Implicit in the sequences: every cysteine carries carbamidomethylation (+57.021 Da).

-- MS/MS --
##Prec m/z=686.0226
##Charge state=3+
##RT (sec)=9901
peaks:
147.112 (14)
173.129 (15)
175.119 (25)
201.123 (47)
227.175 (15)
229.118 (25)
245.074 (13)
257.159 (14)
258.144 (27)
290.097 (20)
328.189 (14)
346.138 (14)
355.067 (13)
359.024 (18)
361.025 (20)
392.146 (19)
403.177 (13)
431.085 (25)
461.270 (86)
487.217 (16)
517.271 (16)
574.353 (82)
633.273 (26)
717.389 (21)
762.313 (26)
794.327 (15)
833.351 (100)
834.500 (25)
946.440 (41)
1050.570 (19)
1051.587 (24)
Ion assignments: y1 +K at 147.11, y4 +SVQ at 461.27, y5 +L at 574.35, y7 +FI at 834.50, y9 +DT at 1050.57, b2 +ED at 245.07, b3 +F at 392.15, b7 at 794.33, y2-H2O at 257.16, y2-NH3 at 258.14, b4-H2O at 487.22, internal SSD at 290.10, internal LSSD at 403.18
First choice: EDFLSSDVLDTFILSVQK
Certainty: probable, 90%
Elemental formula: C93H146N20O32
Mass error: +2.3 ppm
Bonds covered: 8 of 17
Measured neutral mass: 2055.046 Da
Order not fixed by the main ion series: E1-D2, L4-D7, V8-L9, D10-T11, F12-I13, S15-Q17

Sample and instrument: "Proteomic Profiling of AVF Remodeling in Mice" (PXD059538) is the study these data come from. Source organism: Mus musculus. Recorded for this sample: material: inferior vena cava tissue; time: postoperative day 7. The peptides result from digestion with trypsin. The peptides were measured on Q Exactive HF.